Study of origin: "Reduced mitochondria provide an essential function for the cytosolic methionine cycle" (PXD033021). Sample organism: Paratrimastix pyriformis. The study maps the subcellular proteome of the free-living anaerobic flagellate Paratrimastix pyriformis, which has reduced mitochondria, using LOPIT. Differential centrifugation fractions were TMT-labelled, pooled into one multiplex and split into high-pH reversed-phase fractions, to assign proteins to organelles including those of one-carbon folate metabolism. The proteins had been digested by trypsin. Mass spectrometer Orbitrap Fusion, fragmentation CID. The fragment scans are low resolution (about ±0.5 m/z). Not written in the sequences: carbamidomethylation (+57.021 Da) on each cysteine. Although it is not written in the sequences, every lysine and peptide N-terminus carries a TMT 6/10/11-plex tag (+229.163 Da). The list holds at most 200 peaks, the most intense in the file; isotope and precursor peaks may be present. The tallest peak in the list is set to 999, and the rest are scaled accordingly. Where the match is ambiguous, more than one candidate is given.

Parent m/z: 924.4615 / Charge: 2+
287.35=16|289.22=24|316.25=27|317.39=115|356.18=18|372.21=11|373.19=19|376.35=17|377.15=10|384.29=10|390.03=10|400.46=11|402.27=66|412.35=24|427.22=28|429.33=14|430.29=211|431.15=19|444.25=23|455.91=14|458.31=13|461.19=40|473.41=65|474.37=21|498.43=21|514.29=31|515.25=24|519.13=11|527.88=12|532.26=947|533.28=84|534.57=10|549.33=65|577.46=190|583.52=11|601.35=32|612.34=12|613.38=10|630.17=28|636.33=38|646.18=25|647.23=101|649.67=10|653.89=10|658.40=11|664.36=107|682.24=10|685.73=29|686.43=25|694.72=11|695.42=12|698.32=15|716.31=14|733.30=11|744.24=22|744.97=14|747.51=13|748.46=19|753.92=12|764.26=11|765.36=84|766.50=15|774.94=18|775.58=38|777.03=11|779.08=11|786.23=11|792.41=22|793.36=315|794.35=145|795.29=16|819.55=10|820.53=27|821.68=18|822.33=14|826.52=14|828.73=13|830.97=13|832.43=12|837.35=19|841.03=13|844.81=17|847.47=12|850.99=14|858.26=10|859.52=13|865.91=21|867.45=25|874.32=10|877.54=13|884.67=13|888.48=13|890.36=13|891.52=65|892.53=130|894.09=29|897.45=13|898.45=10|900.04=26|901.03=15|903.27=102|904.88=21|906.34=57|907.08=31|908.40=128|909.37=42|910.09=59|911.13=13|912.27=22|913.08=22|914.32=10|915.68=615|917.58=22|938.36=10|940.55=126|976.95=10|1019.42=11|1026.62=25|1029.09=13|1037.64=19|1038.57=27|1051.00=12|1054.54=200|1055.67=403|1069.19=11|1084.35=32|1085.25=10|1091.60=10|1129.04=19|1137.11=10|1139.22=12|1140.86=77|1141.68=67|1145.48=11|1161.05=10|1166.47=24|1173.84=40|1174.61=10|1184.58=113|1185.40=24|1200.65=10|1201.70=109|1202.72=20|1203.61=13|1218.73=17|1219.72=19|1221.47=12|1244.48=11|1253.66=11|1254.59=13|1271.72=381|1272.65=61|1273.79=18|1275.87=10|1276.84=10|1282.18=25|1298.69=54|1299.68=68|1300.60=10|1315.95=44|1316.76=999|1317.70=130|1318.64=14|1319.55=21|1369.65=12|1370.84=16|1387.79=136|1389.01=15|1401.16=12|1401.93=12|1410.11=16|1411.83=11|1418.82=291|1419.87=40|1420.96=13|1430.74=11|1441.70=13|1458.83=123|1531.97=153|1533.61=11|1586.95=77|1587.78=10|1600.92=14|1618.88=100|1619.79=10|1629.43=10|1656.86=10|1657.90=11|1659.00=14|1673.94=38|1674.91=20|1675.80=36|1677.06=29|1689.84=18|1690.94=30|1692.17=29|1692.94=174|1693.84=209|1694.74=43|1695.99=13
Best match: SLFSEFNFDAAQSR (99%)
Theoretical neutral mass: 1846.9053 Da | Precursor error: +1.7 ppm | Share of listed intensity explained: 67% | Source protein: Eukaryotic translation initiation factor 3 subunit E (PAPYR_4895, A0ABQ8UM88) | Protein positions: 329-342 | Organism: Paratrimastix pyriformis | Measured neutral mass: 1846.908 Da | Residues the ladder does not order: none
Ion assignments:
m/z 289.22: a1
m/z 317.39: b1
m/z 402.27: a2
m/z 412.35: b2-H2O
m/z 430.29: b2
m/z 431.15: b2+i
m/z 444.25: y4-NH3
m/z 461.19: y4
m/z 514.29: y5-H2O
m/z 532.26: y5
m/z 533.28: y5+i
m/z 549.33: a3
m/z 577.46: b3
m/z 647.23: y6
m/z 664.36: b4
m/z 765.36: a5
m/z 775.58: b5-H2O
m/z 793.36: b5
m/z 891.52: y8-NH3
m/z 908.40: y8
m/z 909.37: y8+i
m/z 915.68: precursor-H2O(2+)
m/z 940.55: b6
m/z 1026.62: a7
m/z 1038.57: y9-NH3
m/z 1054.54: b7
m/z 1055.67: y9
m/z 1184.58: y10
m/z 1185.40: y10+i
m/z 1201.70: b8
m/z 1202.72: b8+i
m/z 1271.72: y11
m/z 1272.65: y11+i
m/z 1298.69: b9-H2O
m/z 1299.68: b9-NH3
m/z 1300.60: b9-NH3+i
m/z 1316.76: b9
m/z 1317.70: b9+i
m/z 1387.79: b10
m/z 1418.82: y12
m/z 1419.87: y12+i
m/z 1458.83: b11
m/z 1531.97: y13
m/z 1586.95: b12
m/z 1587.78: b12+i
m/z 1673.94: b13
m/z 1674.91: b13+i